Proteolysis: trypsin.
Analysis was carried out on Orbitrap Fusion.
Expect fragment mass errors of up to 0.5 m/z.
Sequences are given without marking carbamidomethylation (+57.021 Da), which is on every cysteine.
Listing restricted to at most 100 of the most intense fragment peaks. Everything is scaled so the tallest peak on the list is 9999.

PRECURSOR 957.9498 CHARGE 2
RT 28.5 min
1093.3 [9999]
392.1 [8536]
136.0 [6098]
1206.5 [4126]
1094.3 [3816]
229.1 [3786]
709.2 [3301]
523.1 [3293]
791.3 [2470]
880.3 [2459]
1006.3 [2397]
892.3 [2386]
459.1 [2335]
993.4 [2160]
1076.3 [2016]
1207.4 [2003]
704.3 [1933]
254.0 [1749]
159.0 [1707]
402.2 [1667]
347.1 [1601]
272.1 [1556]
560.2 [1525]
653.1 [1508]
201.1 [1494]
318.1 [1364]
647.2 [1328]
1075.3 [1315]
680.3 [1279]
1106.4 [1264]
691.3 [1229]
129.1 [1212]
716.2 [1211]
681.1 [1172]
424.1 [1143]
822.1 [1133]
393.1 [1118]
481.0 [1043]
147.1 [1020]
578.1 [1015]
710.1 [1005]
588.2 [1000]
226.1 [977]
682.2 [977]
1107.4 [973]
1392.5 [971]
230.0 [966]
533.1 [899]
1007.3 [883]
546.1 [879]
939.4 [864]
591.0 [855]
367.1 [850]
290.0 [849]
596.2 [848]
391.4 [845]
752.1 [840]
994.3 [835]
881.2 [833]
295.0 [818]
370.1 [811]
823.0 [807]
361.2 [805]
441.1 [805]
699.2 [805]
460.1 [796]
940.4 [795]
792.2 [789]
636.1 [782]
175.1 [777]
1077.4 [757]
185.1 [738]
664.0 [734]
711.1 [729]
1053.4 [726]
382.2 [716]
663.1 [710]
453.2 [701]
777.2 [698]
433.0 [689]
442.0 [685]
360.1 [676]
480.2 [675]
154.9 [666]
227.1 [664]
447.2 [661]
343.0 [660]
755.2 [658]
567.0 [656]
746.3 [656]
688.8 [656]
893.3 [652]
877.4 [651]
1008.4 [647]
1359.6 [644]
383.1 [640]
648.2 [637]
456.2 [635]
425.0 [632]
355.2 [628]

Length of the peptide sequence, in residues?
18 residues long.

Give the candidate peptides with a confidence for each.
DLYMWISNTSGSTGPSAK, probability 99%

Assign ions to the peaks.
imm(Y): 136.0
y1: 147.1
imm(W): 159.0
a2 or y2-NH3: 201.1
b2: 229.1
b3: 392.1
b3+i: 393.1
y4: 402.2
y5-H2O: 441.1
y5: 459.1
y5+i: 460.1
b4: 523.1
y6: 560.2
y7: 647.2
y7+i: 648.2
b5-H2O: 691.3
y8: 704.3
b5: 709.2
b5+i: 710.1
y9: 791.3
y9+i: 792.2
y10: 892.3
y10+i: 893.3
y11 or b8-NH3: 1006.3
y12: 1093.3
y12+i: 1094.3
b9-H2O: 1106.4
b9-H2O+i: 1107.4
y13: 1206.5
y13+i: 1207.4
y14: 1392.5

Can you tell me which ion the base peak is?
m/z 1093.3 represents y12, namely the last 12 residues (SNTSGSTGPSAK), charge 1+.

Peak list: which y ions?
y1, y4, y5, y6, y7, y8, y9, y10, y12, y13 and y14.